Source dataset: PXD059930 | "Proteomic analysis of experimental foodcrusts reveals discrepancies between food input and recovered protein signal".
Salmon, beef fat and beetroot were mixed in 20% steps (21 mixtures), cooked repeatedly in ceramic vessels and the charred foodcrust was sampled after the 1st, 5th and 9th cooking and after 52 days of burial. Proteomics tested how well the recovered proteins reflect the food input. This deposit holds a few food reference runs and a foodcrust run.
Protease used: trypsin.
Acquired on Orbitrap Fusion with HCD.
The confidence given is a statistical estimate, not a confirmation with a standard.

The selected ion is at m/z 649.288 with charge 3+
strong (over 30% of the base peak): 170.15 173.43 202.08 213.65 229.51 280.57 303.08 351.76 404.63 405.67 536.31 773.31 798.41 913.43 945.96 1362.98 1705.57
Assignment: DGDKNADGM[Oxidation]LDFDEFLK - high
Molecular formula: C83H124N20O32S; Theoretical neutral mass: 1944.8411 Da; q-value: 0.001
Annotated peaks: 913.43 = y7 | 773.31 = b8 | 536.31 = y4 | 798.41 = y6